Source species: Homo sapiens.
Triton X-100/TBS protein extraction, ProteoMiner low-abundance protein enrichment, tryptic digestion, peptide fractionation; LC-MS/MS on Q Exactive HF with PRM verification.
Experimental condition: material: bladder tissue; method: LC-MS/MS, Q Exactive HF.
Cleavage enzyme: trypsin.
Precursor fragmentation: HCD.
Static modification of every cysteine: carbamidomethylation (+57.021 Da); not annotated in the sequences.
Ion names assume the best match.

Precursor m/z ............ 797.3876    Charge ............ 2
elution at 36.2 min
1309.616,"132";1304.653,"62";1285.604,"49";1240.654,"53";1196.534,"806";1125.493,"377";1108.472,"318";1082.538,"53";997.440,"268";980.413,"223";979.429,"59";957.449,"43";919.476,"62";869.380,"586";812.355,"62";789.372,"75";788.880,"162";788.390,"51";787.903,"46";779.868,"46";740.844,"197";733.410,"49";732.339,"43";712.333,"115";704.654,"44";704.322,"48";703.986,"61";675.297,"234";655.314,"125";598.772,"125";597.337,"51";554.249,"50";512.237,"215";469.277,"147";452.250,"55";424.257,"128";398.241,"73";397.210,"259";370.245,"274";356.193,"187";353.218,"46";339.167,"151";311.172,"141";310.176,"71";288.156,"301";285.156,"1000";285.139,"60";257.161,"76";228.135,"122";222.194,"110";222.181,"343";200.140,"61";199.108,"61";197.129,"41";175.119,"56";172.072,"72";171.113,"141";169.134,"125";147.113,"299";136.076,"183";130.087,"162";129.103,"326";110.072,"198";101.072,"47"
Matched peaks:
| m/z | ion |
|---|---|
| 101.072 | immonium Q |
| 110.072 | immonium H |
| 129.103 | y1-H2O+ |
| 130.087 | y1-NH3+ |
| 136.076 | immonium Y |
| 147.113 | y1+ |
| 171.113 | b2+ |
| 172.072 | GN internal |
| 200.140 | NL-CO internal |
| 228.135 | NL internal |
| 257.161 | a3+ |
| 285.156 | b3+ |
| 310.176 | y2+ |
| 356.193 | GNLA internal |
| 370.245 | a4+ |
| 397.210 | y3+ |
| 398.241 | b4+ |
| 452.250 | b5-NH3+ |
| 469.277 | b5+ |
| 512.237 | y4+ |
| 554.249 | y9-H2O++ |
| 597.337 | b6+ |
| 598.772 | y10++ |
| 655.314 | y11++ |
| 675.297 | y5+ |
| 712.333 | y12++ |
| 732.339 | y13-NH3++ |
| 740.844 | y13++ |
| 788.880 | precursor-NH3++ |
| 812.355 | y6+ |
| 869.380 | y7+ |
| 919.476 | b9+ |
| 979.429 | y8-H2O+ |
| 980.413 | y8-NH3+ |
| 997.440 | y8+ |
| 1082.538 | b10+ |
| 1108.472 | y9-NH3+ |
| 1125.493 | y9+ |
| 1196.534 | y10+ |
| 1309.616 | y11+ |
Best match: IGNLAQQGHYDSYK
Match confidence: confident
Calculated monoisotopic mass: 1592.7583 Da | Matched intensity: 79% | Bonds covered: 13 of 13 | Source protein: Paired box protein Pax-9 (PAX9, P55771) | Residues: 131-144 | Organism: Homo sapiens